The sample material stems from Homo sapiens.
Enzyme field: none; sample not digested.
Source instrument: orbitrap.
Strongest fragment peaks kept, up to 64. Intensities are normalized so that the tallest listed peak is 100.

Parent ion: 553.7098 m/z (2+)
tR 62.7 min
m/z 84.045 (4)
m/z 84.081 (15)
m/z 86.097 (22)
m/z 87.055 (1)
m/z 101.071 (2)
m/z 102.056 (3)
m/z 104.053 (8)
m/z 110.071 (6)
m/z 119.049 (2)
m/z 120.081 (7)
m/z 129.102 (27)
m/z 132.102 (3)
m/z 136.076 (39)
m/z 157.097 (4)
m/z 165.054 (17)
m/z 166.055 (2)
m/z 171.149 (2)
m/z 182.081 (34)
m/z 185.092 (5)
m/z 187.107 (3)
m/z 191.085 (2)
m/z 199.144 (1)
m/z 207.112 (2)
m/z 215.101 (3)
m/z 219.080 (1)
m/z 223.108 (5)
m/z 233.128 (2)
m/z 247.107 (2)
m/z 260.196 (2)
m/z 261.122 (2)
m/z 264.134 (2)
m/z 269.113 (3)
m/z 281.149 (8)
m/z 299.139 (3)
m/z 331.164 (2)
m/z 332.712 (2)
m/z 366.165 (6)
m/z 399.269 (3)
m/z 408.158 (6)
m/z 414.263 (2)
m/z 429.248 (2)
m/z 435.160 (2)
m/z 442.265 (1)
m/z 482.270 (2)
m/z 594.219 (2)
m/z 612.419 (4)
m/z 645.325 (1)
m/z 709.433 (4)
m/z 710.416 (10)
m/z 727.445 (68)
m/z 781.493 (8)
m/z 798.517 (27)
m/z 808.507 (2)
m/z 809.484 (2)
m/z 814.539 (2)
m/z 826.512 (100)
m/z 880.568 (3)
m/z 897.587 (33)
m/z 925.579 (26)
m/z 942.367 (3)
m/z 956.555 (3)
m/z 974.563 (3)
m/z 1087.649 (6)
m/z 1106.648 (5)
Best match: MSDPYM(ox)PSY
Confidence: 90%
Molecular formula: C48H67N9O17S2; Calculated monoisotopic mass: 1105.4096 Da; Mass error: -4.1 ppm; Backbone bonds with an ion: 5 of 8; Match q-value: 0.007; Species: Homo sapiens; Precursor neutral mass: 1105.405 Da; Stretches of unproven order: M1-S2, D3-Y5
Fragment assignments: 136.076 = Y immonium; 182.081 = y1+; 104.053 = M immonium; 366.165 = y3+; 269.113 = y2+; 594.219 = b5+; 191.085 = a2+; 219.080 = b2+
Probably co-isolated: KTRIIDVVY [z=2] - 281.149 = y2+; 612.419 = b5+; 727.445 = b6+; 826.512 = b7+; 925.579 = b8+